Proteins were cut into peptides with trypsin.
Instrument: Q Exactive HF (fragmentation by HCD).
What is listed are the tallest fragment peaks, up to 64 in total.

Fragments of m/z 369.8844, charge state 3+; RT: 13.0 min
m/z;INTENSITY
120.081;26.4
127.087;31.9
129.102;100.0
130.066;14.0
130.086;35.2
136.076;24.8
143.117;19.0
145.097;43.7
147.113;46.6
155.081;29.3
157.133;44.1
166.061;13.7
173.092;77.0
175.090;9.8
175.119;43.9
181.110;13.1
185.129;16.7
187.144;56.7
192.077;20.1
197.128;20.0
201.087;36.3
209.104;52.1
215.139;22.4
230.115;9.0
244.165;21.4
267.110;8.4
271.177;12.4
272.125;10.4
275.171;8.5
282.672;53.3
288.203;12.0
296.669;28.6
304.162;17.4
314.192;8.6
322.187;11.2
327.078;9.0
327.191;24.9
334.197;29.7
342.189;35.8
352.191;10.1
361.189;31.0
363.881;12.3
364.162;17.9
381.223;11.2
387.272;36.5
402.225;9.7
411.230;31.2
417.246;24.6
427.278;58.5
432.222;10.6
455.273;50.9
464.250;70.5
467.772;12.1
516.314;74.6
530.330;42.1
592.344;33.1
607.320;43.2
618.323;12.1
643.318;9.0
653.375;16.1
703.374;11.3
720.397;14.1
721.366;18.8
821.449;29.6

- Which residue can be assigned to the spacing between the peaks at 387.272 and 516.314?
  gap=129.042; residue=glutamate (E); residue mass=129.043

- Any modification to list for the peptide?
  No modification to report.

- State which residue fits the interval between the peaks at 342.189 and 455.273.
  A difference of 113.084 is observed; it matches leucine or isoleucine (L/I), residue mass 113.084.

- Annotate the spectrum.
  175.12 (y1 +R), 288.20 (y2 +I), 387.27 (y3 +V), 516.31 (y4 +E), 653.38 (y5 +H), 327.19 (y5++), 342.19 (b3 +RGQ), 455.27 (b4 +L), 296.67 (b5++ +H), 361.19 (b6++ +E), 271.18 (y2-NH3), 314.19 (a3), 427.28 (a4), 363.88 (prec-H2O+++)

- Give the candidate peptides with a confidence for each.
  RGQLHEVIR
Certainty: 0.99
Alternatives: none found

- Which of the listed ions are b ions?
  b3, b4, b5 and b6.

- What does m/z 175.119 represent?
  The peak at m/z 175.119 is the ion y1, which here means the last residue (R), charge 1+.

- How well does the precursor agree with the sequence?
  Calculated m/z: 369.8842; error: +0.4 ppm.